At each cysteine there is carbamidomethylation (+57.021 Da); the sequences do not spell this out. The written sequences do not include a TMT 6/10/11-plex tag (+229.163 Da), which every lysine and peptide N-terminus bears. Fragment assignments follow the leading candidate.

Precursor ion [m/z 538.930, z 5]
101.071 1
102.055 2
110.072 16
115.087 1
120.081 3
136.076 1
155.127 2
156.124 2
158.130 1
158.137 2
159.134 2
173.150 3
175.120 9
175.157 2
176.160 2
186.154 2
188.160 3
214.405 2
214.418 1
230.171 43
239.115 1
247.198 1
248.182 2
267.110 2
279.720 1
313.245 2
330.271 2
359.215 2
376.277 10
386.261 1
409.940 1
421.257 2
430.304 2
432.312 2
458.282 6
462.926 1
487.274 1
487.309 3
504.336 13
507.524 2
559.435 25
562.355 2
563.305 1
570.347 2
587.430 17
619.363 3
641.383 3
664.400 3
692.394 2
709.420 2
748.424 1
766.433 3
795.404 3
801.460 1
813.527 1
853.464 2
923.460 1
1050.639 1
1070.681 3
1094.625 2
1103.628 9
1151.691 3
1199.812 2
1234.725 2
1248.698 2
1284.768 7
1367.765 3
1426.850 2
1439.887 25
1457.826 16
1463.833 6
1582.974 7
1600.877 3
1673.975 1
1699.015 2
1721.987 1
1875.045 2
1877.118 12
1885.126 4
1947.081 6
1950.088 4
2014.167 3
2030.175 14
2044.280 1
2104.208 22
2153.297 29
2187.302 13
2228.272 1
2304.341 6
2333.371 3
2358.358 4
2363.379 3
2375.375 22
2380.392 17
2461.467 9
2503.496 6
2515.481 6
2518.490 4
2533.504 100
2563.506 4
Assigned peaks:
Q immonium	101.071
E immonium	102.055
F immonium	120.081
tag ion	230.171
y1	376.277
b5+++	409.940
y2-NH3	487.309
y2	504.336
a1	559.435
y5++	562.355
int. KPD	570.347
b1	587.430
y3	619.363
int. PEGK	641.383
y4-H2O	748.424
y4	766.433
b3	813.527
int. PEGKPD	853.464
y6-NH3	1234.725
b7	1439.887
y8	1463.833
y12	2104.208
b11	2187.302
Peptide: KPEGKPDQKFDQK 0.99
Modified residues: only the fixed ones; Molecular formula: C108[13C]20H209N24[15N]5O32; Explained intensity: 33%; Backbone bonds with an ion: 9 of 12; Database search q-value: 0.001; Protein's organism: Homo sapiens; Observed mass: 2689.614 Da; Residues the ladder does not order: P2-E3, G4-K5, P6-D7

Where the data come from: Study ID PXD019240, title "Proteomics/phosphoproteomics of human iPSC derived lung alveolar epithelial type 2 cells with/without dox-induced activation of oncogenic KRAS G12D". The origin of the sample is Homo sapiens. Sample details: strain: iPSC line with NKX2-1 GFP and SFTPC tdTomato reporters; material: iPSC-derived alveolar epithelial type 2 cells; genotype: doxycycline-inducible KRAS G12D in AAVS1; extract: whole proteome; tmt mix: doxycycline vs vehicle. Protein digestion was performed with trypsin. The instrument in this experiment was Q Exactive HF-X. The peak lists were processed by MaxQuant, which moves fragments of known charge to their 1+ m/z.